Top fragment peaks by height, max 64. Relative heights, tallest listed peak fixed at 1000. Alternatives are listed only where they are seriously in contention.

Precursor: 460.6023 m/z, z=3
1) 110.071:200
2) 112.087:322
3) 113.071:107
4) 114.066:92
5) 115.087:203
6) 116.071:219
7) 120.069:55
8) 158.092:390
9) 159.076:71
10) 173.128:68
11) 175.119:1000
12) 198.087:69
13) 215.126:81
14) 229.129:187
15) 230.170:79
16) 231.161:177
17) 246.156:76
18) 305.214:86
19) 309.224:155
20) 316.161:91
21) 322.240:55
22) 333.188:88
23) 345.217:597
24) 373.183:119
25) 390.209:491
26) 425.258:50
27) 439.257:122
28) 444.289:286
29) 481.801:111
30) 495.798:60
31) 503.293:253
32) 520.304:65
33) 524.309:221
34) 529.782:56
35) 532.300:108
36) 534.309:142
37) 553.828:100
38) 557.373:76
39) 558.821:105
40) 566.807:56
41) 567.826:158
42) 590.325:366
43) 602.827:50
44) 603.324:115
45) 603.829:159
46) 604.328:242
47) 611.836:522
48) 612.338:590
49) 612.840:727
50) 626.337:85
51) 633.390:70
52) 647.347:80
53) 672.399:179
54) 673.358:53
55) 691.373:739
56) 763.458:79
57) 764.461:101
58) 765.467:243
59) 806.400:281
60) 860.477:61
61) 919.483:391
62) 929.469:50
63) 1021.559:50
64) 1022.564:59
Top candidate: [+304.2071]-RLDTSLGSAR
Reliability: 99%
PTMs: a TMTpro tag on the N-terminus | Elemental formula: C51[13C]7H103N17[15N]2O19 | Theoretical neutral mass: 1378.7853 Da | Protein match: Methionine-R-sulfoxide reductase B2, mitochondrial (MSRB2, Q9Y3D2) | Neutral mass: 1378.785 Da | Order taken from the database: none
Peak assignments: 175.119: y1 +R; 246.156: y2 +A; 333.188: y3 +S; 390.209: y4 +G; 503.293: y5 +L; 590.325: y6 +S; 691.373: y7 +T; 806.400: y8 +D; 919.483: y9 +L; 231.161: b1²⁺ +[+304.2071]-R; 345.217: b3²⁺ +LD; 439.257: b5²⁺ +TS; 495.798: b6²⁺ +L; 524.309: b7²⁺ +G; 567.826: b8²⁺ +S; 158.092: y1-NH3; 229.129: y2-NH3; 316.161: y3-NH3; 373.183: y4-NH3; 673.358: y7-H2O; 557.373: b2-NH3; 672.399: b3-NH3; 860.477: b5-NH3; 558.821: b8-H2O²⁺; 159.076: internal-SA; 112.087: immonium R-NH3; 305.214: intact tag

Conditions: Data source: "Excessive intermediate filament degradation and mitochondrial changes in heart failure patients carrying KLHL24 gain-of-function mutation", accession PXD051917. Sample: Homo sapiens. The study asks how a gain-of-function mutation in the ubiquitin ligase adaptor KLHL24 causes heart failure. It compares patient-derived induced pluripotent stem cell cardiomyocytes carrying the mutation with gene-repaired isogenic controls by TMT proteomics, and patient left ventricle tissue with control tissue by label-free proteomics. The enzyme used for digestion was trypsin. Fragmentation: HCD; instrument: Orbitrap Exploris 480.